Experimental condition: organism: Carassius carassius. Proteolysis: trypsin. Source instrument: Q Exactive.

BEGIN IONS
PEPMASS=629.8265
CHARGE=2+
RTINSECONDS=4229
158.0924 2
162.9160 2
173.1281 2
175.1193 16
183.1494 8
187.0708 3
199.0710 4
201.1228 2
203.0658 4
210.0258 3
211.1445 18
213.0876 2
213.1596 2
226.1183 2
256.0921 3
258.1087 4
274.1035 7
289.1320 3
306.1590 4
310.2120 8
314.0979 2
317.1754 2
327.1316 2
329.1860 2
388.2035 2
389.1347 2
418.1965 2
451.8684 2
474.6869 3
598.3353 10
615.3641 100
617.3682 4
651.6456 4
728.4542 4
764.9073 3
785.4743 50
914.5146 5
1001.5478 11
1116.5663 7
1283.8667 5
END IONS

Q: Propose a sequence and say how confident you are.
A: {"AADSEGIPLVMR": "99%"}

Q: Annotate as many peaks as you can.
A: [(158.0924, "y(1)-17"), (175.1193, "y(1)"), (183.1494, "IP-28 internal"), (187.0708, "AD internal"), (203.0658, "DS internal"), (211.1445, "IP internal"), (213.1596, "LV internal"), (256.0921, "ADS-18 internal"), (258.1087, "b(3)"), (274.1035, "ADS internal"), (289.1320, "y(2)-17"), (306.1590, "y(2)"), (310.2120, "PLV internal"), (327.1316, "b(4)-18"), (388.2035, "y(3)-17"), (598.3353, "y(5)-17"), (615.3641, "y(5)"), (728.4542, "y(6)"), (785.4743, "y(7)"), (914.5146, "y(8)"), (1001.5478, "y(9)"), (1116.5663, "y(10)")]

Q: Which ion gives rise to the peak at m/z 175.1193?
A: The signal at m/z 175.1193 is annotated y(1): the last residue (R), charge 1+.

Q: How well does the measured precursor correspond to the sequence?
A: The calculated m/z comes out at 629.8266, for an error of -0.2 ppm.

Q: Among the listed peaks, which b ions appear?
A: b3.

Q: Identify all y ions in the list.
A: y1, y2, y5, y6, y7, y8, y9 and y10.